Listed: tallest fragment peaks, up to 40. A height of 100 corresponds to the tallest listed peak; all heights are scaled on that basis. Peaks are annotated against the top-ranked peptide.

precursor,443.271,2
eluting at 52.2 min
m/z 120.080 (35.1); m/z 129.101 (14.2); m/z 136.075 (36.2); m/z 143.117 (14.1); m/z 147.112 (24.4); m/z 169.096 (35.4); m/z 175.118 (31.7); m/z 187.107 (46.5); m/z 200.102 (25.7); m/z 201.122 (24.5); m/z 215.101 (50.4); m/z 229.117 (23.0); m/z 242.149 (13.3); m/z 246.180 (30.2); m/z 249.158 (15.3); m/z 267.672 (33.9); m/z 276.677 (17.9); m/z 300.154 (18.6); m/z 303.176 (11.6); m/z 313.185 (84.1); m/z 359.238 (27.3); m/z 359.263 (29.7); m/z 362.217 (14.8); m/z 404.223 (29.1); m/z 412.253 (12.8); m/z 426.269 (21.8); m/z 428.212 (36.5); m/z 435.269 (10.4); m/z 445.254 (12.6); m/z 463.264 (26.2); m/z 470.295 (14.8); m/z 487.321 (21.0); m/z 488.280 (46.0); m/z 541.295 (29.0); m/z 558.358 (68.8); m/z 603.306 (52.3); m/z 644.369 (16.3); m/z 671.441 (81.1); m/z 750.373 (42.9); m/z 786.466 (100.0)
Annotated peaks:
mz,ion
786.466,y7+
313.185,internal LAQ
671.441,y6+
558.358,y5+
215.101,b2+
187.107,a2+
428.212,internal DLAQ
246.180,y2+
359.263,y3+
147.112,y1+
426.269,internal LAQL
487.321,y4+
300.154,internal DLA
470.295,y4-NH3+
129.101,y1-H2O+
412.253,internal AQLV
Sequence: VDLAQLVK
Reliability: near certain
Elemental formula: C40H72N10O12
Monoisotopic mass: 884.5331 Da
Cleavages seen: 7 of 7
Precursor neutral mass: 884.527 Da

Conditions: For digestion, trypsin was used. Instrument and fragmentation method: Orbitrap Fusion Lumos, HCD.